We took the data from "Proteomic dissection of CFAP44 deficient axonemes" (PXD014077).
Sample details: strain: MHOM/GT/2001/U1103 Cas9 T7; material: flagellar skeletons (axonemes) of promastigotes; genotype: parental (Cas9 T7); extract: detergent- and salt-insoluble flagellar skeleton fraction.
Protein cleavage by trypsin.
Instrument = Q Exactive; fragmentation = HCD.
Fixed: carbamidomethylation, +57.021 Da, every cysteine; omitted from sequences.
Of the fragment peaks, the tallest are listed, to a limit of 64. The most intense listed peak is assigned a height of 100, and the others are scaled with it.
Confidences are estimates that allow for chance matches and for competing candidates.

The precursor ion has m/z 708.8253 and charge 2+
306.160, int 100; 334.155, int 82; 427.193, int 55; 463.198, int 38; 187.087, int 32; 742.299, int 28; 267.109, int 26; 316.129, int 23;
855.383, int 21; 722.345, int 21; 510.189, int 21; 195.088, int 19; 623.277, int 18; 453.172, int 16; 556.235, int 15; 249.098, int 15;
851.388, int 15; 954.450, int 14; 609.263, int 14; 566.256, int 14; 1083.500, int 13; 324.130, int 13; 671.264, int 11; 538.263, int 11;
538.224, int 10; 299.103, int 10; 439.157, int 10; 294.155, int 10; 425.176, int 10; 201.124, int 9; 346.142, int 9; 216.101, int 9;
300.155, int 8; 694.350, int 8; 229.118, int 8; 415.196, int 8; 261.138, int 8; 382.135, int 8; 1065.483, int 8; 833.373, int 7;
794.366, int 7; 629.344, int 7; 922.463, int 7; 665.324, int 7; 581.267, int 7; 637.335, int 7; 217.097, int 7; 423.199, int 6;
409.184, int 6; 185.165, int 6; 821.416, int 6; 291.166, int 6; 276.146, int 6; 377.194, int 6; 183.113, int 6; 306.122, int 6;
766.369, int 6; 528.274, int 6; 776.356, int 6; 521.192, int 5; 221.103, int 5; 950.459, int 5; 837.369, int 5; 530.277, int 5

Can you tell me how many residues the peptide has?
Peptide length = 12 residues.

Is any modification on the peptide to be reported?
No modifications to list.

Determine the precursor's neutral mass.
Evaluating 2 × (m/z − 1.00728) gives 1415.636 Da.

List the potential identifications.
FWEVIADEHGVD
Chance of being right: 0.99
Alternative assignments: none found

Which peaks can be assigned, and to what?
195.088 int HG, 201.124 int EV-CO, 229.118 int EV, 249.098 int EH-H2O, 267.109 int EH, 294.155 int HGV, 300.155 int IAD, 306.122 int EHG-H2O, 306.160 a2, 316.129 int WE, 324.130 int EHG, 334.155 b2, 382.135 int DEH, 409.184 y4-H2O, 415.196 int WEV, 423.199 int EHGV, 427.193 y4, 439.157 int DEHG, 453.172 int ADEH, 463.198 b3, 538.224 y5-H2O, 556.235 y5, 671.264 y6, 742.299 y7, 837.369 y8-H2O, 855.383 y8, 954.450 y9, 1065.483 y10-H2O, 1083.500 y10

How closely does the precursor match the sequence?
Error +0.2 ppm vs. calculated m/z 708.8251.

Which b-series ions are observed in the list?
b2 and b3.

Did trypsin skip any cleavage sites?
No missed cleavages.